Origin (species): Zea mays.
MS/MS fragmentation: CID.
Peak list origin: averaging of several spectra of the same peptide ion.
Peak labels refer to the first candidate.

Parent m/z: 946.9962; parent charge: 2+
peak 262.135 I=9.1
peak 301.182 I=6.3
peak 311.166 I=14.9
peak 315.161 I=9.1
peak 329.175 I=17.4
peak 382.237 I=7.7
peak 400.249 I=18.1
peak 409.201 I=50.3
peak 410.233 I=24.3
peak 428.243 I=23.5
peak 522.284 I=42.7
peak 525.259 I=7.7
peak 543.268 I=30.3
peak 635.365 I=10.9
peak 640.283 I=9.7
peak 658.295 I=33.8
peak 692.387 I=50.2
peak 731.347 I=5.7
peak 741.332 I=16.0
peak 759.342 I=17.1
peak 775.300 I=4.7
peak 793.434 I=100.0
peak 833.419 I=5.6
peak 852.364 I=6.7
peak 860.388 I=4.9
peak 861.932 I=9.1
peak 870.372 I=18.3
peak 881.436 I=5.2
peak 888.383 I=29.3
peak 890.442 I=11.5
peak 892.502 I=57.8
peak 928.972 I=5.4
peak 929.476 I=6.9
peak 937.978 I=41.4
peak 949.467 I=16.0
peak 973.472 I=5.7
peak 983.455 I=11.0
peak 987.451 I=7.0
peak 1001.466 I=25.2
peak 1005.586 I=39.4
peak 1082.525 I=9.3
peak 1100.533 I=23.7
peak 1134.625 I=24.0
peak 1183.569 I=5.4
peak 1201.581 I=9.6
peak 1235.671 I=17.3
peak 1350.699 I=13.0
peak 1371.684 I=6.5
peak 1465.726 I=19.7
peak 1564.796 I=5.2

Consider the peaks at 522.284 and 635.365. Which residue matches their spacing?
Between the peaks lies a gap of 113.081, matching leucine or isoleucine (L/I), for which the residue mass is 113.084.

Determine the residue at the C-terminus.
Lysine, written K.

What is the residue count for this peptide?
It contains 18 residues.

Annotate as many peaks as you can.
262.135 -> y(2), 409.201 -> y(3), 522.284 -> y(4), 635.365 -> y(5), 692.387 -> y(6), 793.434 -> y(7), 892.502 -> y(8), 1005.586 -> y(9), 1134.625 -> y(10), 1235.671 -> y(11), 1350.699 -> y(12), 1465.726 -> y(13), 1564.796 -> y(14), 833.419 -> y(15)^2, 861.932 -> y(16)^2, 890.442 -> y(17)^2, 329.175 -> b(4), 428.243 -> b(5), 543.268 -> b(6), 658.295 -> b(7), 759.342 -> b(8), 888.383 -> b(9), 1001.466 -> b(10), 1100.533 -> b(11), 1201.581 -> b(12), 1371.684 -> b(14), 881.436 -> y(17)-H2O^2, 311.166 -> b(4)-H2O, 410.233 -> b(5)-H2O, 525.259 -> b(6)-H2O, 640.283 -> b(7)-H2O, 741.332 -> b(8)-H2O, 870.372 -> b(9)-H2O, 983.455 -> b(10)-H2O, 1082.525 -> b(11)-H2O, 1183.569 -> b(12)-H2O, 301.182 -> a(4), 400.249 -> a(5), 731.347 -> a(8), 860.388 -> a(9), 973.472 -> a(10), 937.978 -> prec-H2O^2, 315.161 -> internal GGTV

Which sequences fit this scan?
LGGTVDDTELVTGLIFDK [secure]

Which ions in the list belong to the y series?
y2, y3, y4, y5, y6, y7, y8, y9, y10, y11, y12, y13, y14, y15, y16 and y17.